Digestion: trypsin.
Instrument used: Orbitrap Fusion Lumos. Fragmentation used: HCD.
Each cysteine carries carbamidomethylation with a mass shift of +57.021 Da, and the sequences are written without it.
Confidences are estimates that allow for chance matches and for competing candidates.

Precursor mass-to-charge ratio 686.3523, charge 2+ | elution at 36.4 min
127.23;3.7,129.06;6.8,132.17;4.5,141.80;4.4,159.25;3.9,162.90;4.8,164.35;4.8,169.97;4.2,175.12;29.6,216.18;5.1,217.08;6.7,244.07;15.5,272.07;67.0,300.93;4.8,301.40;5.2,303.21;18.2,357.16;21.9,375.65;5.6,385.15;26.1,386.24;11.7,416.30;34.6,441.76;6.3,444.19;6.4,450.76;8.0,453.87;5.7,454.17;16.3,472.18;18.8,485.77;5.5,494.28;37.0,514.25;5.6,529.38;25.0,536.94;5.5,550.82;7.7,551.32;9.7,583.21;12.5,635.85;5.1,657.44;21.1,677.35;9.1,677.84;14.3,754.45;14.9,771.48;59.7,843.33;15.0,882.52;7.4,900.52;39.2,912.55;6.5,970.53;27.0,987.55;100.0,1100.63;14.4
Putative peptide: [Glu->pyro-Glu]-ECISENQILKR, probability 0.90
Elemental formula: C57H98N18O19S
Calculated monoisotopic mass: 1370.6976 Da
Error: -5.5 ppm
Bond coverage: 9 of 10
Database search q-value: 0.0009
Measured neutral mass: 1370.690 Da
Order not shown by the fragments: E1-C2
Assignments:
175.12,y1
217.08,internal-SE
244.07,a2
272.07,b2
303.21,y2
357.16,a3
385.15,b3
386.24,y6++
416.30,y3
441.76,y7-H2O++
444.19,a4
450.76,y7++
454.17,b4-H2O
472.18,b4
485.77,y8-NH3++
494.28,y8++
529.38,y4
550.82,y9++
551.32,y9++ 13C
583.21,b5-H2O
657.44,y5
677.35,precursor-H2O++
677.84,precursor-NH3++
754.45,y6-NH3
771.48,y6
843.33,b7
882.52,y7-H2O
900.52,y7
970.53,y8-NH3
987.55,y8
1100.63,y9